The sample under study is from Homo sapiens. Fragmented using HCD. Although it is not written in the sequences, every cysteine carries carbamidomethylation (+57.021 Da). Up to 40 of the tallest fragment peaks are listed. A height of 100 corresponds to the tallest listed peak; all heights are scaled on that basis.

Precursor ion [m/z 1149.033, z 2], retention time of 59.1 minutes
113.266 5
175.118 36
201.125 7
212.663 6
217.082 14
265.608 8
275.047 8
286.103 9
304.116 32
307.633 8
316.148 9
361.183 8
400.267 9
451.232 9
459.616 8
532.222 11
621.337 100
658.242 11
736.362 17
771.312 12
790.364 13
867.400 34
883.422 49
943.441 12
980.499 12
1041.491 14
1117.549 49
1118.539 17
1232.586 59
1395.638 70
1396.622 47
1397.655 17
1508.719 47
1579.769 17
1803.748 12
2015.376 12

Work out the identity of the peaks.
y1 +R 175.12
y3 +AD 361.18
y5 +FL 621.34
y6 +D 736.36
y7 +M 867.40
y8 +L 980.50
y9 +H 1117.55
y10 +D 1232.59
y11 +Y 1395.64
y12 +L 1508.72
y13 +A 1579.77
y14++ +W 883.42
b2 +TD 217.08
b3 +S 304.12
b5 +LD 532.22
b3-H2O 286.10
internal SL 201.13
internal DSL 316.15

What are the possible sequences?
TDSLDWALYDHLMDFLADR
Match confidence: 99%

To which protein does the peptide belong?
Complement component 1 Q subcomponent-binding protein, mitochondrial (C1QBP, Q07021), residues 228 to 246.

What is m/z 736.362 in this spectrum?
m/z 736.362 = y6; the last 6 residues (DFLADR), charge 1+.

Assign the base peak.
Ion: y5. m/z: 621.337. Corresponds to the last 5 residues (FLADR), charge 1+.